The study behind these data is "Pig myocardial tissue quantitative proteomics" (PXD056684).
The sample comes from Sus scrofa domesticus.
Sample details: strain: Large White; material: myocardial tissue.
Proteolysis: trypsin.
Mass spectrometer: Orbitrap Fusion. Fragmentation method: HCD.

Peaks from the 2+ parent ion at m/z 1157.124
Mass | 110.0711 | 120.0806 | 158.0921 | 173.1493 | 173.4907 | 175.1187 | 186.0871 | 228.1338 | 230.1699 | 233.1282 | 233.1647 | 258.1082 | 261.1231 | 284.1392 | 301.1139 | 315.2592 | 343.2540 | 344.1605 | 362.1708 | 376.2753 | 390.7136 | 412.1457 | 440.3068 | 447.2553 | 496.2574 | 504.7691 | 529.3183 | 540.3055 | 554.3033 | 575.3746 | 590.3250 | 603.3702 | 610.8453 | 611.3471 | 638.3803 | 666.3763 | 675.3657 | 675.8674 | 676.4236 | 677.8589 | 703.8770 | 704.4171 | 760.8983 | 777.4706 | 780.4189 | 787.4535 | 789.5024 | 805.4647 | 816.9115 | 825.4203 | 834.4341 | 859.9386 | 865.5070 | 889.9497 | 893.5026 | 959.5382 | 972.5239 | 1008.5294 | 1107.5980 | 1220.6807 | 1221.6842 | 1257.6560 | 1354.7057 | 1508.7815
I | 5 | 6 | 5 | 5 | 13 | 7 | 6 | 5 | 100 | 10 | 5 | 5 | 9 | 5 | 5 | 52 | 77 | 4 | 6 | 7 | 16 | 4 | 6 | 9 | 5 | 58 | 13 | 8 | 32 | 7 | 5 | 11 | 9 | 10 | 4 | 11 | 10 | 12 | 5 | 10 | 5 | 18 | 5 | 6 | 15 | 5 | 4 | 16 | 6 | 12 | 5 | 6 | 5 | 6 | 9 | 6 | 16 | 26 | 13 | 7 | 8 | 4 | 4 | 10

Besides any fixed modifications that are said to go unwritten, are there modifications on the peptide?
Yes, the following: a TMT 6/10/11-plex tag on the N-terminus.

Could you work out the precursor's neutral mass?
Evaluating 2 × (m/z − 1.00728) gives 2312.233 Da.

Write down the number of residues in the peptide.
19 amino acid residues.

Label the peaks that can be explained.
175.1187 is y1 +R, 590.3250 is y5, 972.5239 is y8 +PWV, 1257.6560 is y11 +PST, 1354.7057 is y12 +P, 677.8589 is y12²⁺, 1508.7815 is y14 +PG, 343.2540 is b1 +(tmt)-L, 440.3068 is b2 +P, 603.3702 is b3 +Y, 704.4171 is b4 +T, 805.4647 is b5 +T, 959.5382 is b7 +PG, 158.0921 is y1-NH3, 787.4535 is b5-H2O, 315.2592 is a1, 575.3746 is a3, 676.4236 is a4, 777.4706 is a5, 344.1605 is internal-PYT-H2O, 362.1708 is internal-PYT, 230.1699 is intact tag

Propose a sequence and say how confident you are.
(tmt)-LPYTTPGPPSTPWVTNVTR, confident, 99%

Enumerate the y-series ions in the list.
y1, y5, y8, y11, y12 and y14.

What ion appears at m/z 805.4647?
The peak at m/z 805.4647 is b5: the first 5 residues (LPYTT), charge 1+.

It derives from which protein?
Titin (A0A480SN35), residues 21440 to 21458; it is shared, with other genes numbering 18.